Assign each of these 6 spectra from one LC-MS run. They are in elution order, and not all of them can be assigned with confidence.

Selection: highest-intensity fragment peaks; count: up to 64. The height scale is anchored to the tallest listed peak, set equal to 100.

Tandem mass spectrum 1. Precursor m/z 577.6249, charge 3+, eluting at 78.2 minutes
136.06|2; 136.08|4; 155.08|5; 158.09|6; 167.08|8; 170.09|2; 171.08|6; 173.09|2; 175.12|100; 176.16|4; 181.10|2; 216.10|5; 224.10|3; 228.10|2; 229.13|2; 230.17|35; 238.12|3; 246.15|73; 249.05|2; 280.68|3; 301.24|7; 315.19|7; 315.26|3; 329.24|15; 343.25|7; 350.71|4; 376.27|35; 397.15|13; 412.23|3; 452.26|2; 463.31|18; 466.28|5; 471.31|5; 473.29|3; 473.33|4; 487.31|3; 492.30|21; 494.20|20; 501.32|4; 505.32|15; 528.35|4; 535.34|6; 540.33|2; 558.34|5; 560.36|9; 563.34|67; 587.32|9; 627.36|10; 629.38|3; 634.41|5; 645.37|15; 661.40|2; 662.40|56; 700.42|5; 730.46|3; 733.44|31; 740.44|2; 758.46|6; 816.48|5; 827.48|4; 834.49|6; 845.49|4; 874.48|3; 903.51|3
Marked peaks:
136.08,imm Y
155.08,int(AT-H2O)
158.09,y1-NH3+
173.09,int(AT)
175.12,y1+
216.10,int(TN)
229.13,y2-NH3+
230.17,intact tag
246.15,y2+
249.05,int(PC[Trioxidation])
301.24,a1+
329.24,b1+
397.15,y3+
492.30,b2+
494.20,y4+
535.34,a3+
563.34,b3+
634.41,a4+
662.40,b4+
733.44,b5+
816.48,b6-H2O+
834.49,b6+
903.51,b7-H2O+
Candidate: [TMT6plex]-VYAVATSTNTPC[Trioxidation]AR - 0.90
Cleavages seen: 10 of 13 | Stretches of unproven order: S7-T10

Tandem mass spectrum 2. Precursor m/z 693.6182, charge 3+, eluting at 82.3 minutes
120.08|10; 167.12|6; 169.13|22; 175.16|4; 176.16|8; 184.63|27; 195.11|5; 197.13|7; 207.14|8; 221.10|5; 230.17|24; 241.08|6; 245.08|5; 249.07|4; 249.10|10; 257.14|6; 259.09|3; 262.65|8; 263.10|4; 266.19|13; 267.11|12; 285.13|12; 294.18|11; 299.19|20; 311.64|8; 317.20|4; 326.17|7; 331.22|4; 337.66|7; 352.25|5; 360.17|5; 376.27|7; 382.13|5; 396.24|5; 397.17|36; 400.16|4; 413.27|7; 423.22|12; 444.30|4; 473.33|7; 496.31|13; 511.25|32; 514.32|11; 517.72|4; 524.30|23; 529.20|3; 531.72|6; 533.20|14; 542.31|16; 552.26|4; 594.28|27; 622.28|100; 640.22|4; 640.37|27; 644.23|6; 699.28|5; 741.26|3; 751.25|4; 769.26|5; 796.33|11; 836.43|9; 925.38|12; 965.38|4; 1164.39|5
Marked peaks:
120.08,imm F
230.17,intact tag
249.07,y2+
294.18,int(PPV)
326.17,int(PVE)
382.13,int(DEH)
396.24,b2-H3PO4+
397.17,b1+
400.16,int(HFD)
423.22,int(PPVE)
524.30,b3-H3PO4+
529.20,int(DEHF)
533.20,y4+
552.26,int(PPVEE)
594.28,a3+
622.28,b3+
644.23,y5-H2O+
699.28,int(PVEEED)
1164.39,y9+
Candidate: [TMT6plex]-S[Phospho]PQPPVEEEDEHFDD - 0.85
Cleavages seen: 5 of 14 | Peptide ends: one end was not made by the enzyme | Stretches of unproven order: P2-Q3, P4-V6, E7-E11, H12-F13

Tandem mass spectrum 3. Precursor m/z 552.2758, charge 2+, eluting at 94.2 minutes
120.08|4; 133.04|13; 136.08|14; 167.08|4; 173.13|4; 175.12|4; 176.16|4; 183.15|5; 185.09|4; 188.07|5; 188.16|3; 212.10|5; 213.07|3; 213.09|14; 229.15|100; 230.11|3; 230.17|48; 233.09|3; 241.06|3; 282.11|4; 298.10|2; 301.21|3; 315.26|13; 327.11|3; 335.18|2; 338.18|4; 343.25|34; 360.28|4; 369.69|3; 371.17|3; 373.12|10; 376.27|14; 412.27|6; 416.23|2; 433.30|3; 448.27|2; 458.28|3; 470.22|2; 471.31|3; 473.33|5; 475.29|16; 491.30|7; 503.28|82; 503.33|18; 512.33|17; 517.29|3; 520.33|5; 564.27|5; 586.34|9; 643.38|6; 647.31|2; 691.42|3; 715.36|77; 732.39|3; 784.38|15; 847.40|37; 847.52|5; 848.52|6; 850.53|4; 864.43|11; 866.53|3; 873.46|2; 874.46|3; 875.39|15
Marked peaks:
133.04,imm C(cam)
185.09,int(PD-CO)
213.09,int(PD)
229.15,y2+
230.17,intact tag
315.26,a1+
343.25,b1+
371.17,y3-H2O+
373.12,int(C[Carbamidomethyl]PD)
475.29,a2+
503.28,b2+
715.36,b4+
847.40,a5+
875.39,b5+
Candidate: [TMT6plex]-LC[Carbamidomethyl]PDC[Carbamidomethyl]PL - 0.85
Cleavages seen: 4 of 6 | Peptide ends: one end was not made by the enzyme | Stretches of unproven order: P3-D4, P6-L7

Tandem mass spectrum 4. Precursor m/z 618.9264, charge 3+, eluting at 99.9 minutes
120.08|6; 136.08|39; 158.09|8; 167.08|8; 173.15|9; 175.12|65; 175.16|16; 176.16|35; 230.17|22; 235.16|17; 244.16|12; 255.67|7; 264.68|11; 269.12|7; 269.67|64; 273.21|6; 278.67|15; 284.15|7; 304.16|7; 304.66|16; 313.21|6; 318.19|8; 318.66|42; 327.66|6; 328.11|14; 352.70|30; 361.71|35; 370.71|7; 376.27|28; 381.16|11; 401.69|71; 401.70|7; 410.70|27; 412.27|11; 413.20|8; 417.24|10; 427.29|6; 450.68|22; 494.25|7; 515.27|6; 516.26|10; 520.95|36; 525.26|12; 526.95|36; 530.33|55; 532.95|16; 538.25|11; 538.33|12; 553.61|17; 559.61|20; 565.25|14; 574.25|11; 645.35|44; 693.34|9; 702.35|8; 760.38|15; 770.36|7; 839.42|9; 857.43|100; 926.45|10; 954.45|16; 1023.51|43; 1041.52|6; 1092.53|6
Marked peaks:
158.09,y1-NH3+
175.12,y1+
230.17,intact tag
235.16,b2-H3PO4++
284.15,b2++
304.16,y2+
318.66,b3-H3PO4++
328.11,int(PDD)
417.24,y3+
450.68,b5-H3PO4++
530.33,y4+
645.35,y5+
760.38,y6+
839.42,y7-H2O+
857.43,y7+
926.45,y8-H3PO4+
1023.51,y9-H3PO4+
Candidate: [TMT6plex]-T[Phospho]RS[Phospho]PS[Phospho]PDDILER - 0.99
Cleavages seen: 8 of 11 | Stretches of unproven order: T1-R2, S3-S5

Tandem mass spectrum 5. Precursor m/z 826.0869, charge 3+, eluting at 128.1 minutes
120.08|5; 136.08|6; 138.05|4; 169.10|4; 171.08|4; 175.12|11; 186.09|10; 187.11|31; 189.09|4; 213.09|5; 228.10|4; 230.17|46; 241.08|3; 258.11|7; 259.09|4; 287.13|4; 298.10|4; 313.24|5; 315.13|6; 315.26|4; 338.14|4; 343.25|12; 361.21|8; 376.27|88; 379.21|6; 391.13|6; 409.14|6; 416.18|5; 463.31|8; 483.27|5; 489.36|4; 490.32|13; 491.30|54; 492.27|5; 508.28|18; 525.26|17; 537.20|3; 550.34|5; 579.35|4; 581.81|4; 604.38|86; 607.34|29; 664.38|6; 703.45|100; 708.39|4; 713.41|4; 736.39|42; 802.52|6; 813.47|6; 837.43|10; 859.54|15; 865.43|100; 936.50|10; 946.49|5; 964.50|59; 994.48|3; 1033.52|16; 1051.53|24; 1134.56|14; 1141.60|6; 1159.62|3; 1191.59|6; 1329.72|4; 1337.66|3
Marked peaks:
120.08,imm F
169.10,y2-H2O+
187.11,y2+
230.17,intact tag
315.26,a1+
343.25,b1+
490.32,b2+
813.47,b5+
1141.60,b9-H2O+
1159.62,b9+
1329.72,b11+
Candidate: [TMT6plex]-IFPPETSASVAAT[Phospho]PPPSTASAPA - 0.20 / [TMT6plex]-IFPPETSASVAATPPPSTAS[Phospho]APA - 0.20 / [TMT6plex]-IFPPETSASVAATPPPS[Phospho]TASAPA - 0.10
Localization is not certain.

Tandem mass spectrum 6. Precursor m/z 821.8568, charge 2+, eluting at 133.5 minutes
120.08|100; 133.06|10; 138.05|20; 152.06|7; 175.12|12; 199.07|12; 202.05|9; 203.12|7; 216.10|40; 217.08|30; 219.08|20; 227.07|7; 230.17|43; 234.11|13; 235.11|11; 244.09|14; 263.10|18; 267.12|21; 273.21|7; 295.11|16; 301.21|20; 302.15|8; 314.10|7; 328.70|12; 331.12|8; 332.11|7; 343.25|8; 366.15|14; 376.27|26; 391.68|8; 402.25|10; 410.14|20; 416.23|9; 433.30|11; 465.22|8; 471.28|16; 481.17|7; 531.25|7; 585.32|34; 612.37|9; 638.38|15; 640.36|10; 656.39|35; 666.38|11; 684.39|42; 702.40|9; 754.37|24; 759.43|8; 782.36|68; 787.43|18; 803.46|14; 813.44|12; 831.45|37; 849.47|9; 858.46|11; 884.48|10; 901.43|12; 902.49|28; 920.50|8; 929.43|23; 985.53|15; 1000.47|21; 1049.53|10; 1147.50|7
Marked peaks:
120.08,imm F
216.10,y2-H2O+
217.08,y2-NH3+
219.08,int(AM[Oxidation])
230.17,intact tag
234.11,y2+
235.11,int(FD-CO)
244.09,int(DQ)
263.10,int(FD)
267.12,int(M[Oxidation]F-CO)
273.21,a1+
295.11,int(M[Oxidation]F)
301.21,b1+
331.12,y3-H2O+
332.11,y3-NH3+
366.15,int(FAM[Oxidation])
402.25,b2+
410.14,int(M[Oxidation]FD)
465.22,int(VFAM[Oxidation])
471.28,b3-H3PO4+
481.17,int(AM[Oxidation]FD)
585.32,b4-H3PO4+
684.39,b5-H3PO4+
754.37,a5+
782.36,b5+
831.45,b6-H3PO4+
901.43,a6+
902.49,b7-H3PO4+
929.43,b6+
1000.47,b7+
1049.53,b8-H3PO4+
1147.50,b8+
Candidate: [TMT6plex]-ATS[Phospho]NVFAM[Oxidation]FDQS - 0.98
Cleavages seen: 7 of 11 | Peptide ends: one end was not made by the enzyme | Stretches of unproven order: S3-V5, F9-D10, Q11-S12

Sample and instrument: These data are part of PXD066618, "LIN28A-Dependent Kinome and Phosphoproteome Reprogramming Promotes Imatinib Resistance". Derived from Homo sapiens. Experimental condition: material: cells; medium: IMDM with GlutaMAX and 10% fetal bovine serum; extract: pSer/pThr phosphopeptides (Ti4+-IMAC). Protease for the digest: trypsin. The peptide ions were fragmented by HCD; the mass spectrometer was Q Exactive Plus.